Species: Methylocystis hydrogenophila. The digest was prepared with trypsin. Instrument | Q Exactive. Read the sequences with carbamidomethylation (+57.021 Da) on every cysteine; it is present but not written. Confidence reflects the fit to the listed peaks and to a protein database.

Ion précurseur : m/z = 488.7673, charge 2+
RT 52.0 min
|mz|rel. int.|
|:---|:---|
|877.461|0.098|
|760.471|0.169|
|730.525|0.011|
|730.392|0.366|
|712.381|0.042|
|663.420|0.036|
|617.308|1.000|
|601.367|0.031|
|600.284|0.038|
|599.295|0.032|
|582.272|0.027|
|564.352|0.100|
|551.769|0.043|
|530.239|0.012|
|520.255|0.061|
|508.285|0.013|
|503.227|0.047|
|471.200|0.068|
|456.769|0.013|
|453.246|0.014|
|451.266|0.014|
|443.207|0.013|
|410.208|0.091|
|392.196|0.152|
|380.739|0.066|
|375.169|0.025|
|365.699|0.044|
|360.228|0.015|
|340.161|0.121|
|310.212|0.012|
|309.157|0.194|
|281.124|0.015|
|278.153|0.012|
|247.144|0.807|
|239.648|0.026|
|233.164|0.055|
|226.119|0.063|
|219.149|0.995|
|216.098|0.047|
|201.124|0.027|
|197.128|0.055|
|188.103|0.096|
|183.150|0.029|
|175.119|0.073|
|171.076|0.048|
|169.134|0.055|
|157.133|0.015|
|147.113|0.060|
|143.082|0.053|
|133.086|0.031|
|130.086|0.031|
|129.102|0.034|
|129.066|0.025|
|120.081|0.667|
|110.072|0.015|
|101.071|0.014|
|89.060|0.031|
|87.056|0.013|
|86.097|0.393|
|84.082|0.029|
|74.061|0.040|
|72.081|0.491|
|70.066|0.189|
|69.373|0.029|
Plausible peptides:
#1 VFLPQNMK (very strong)
Molecular formula: C45H73N11O11S
Calculated mass: 975.5212 Da
Matched intensity: 80%
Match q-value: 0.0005
Protein: DUF4437 domain-containing protein (EHO51_11100, A0A3G8M805)
Observed mass: 975.520 Da
Order not fixed by the main ion series: none
Matched peaks:
70.066 imm. P
72.081 imm. V
84.082 imm. K-NH3
86.097 imm. L/I
87.056 imm. N
101.071 imm. Q
120.081 imm. F
129.102 y1-H2O
130.086 y1-NH3
147.113 y1
219.149 a2
226.119 int. PQ
247.144 b2
278.153 y2
309.157 y5^2
340.161 int. PQN
360.228 b3
365.699 y6^2
375.169 y3-NH3
392.196 y3
453.246 int. LPQN
471.200 int. PQNM
503.227 y4-NH3
520.255 y4
600.284 y5-NH3
617.308 y5
730.392 y6
877.461 y7